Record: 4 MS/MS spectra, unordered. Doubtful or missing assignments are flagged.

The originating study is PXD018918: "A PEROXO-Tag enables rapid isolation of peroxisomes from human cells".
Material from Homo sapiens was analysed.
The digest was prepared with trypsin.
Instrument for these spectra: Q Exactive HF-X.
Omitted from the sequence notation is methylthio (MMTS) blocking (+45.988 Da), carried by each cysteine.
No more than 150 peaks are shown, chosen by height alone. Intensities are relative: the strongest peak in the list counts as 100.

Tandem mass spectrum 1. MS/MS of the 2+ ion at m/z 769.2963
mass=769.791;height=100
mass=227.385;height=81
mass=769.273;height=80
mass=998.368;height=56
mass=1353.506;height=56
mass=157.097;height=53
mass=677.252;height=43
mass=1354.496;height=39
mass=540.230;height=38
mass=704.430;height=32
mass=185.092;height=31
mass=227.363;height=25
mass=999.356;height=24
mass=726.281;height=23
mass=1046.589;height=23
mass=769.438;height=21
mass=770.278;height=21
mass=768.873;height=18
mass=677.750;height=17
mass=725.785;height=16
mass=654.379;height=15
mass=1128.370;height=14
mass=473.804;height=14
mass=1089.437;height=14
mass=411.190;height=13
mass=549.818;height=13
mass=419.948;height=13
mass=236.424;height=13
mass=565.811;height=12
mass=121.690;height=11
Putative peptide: SPPEEPPDFCCPK
Posterior probability: 90%
Next best: n/a
PTMs: only the fixed ones; Precursor error: +1.5 ppm; From protein: NF-kappa-B essential modulator (IKBKG, Q9Y6K9); Location: 387-399; Species: Homo sapiens; Observed mass: 1536.578 Da
Peak annotations:
ion	m/z
a2	157.097
b2	185.092
b4	411.190
b5	540.230
y11^2	677.252
y11^2 13C	677.750
y12^2	725.785
y12^2 13C	726.281
y8	998.368
y11	1353.506

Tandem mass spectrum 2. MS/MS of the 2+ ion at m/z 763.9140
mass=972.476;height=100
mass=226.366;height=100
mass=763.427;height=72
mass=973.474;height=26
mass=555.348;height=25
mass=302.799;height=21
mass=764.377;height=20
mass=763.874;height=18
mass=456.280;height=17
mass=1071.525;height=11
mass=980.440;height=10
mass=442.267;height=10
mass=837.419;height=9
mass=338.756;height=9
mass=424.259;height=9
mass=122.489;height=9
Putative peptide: AISALVPQGGPVLCR
Posterior probability: 60%
Next best: other 40%
Observed mass: 1525.813 Da
Peak annotations:
ion	m/z
b5	456.280
b6	555.348
y9	972.476
y9 13C	973.474
y10	1071.525

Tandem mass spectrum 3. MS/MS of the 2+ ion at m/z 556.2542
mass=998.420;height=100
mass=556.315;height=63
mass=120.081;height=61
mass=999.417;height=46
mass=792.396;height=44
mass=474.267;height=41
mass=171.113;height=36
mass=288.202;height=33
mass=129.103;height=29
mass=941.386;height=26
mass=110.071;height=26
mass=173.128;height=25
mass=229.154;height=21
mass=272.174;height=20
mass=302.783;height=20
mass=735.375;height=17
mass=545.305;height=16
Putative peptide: IGCGNFGELR
Posterior probability: 99%
Next best: n/a
PTMs: only the fixed ones; Precursor error: -1.1 ppm; Observed mass: 1110.494 Da
Peak annotations:
ion	m/z
immonium F	120.081
b2	171.113
y2	288.202
y4	474.267
y6	735.375
y7	792.396
y8	941.386
y9	998.420
y9 13C	999.417

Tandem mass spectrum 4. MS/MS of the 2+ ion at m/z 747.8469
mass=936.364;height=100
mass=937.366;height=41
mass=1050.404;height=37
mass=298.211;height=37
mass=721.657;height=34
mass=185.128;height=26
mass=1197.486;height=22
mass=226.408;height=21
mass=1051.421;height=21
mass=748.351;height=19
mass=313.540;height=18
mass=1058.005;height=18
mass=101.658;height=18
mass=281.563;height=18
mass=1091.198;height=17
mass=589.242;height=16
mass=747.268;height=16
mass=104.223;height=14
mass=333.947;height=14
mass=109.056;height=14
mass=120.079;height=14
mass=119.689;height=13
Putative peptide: LALFNPDVCWDR
Posterior probability: 90%
Next best: n/a
PTMs: only the fixed ones; Precursor error: -0.2 ppm; From protein: Cytochrome c oxidase subunit NDUFA4 (NDUFA4, O00483); Location: 36-47; Species: Homo sapiens; Observed mass: 1493.679 Da
Peak annotations:
ion	m/z
immonium F	120.079
b2	185.128
b3	298.211
y7	936.364
y7 13C	937.366
y8	1050.404
y9	1197.486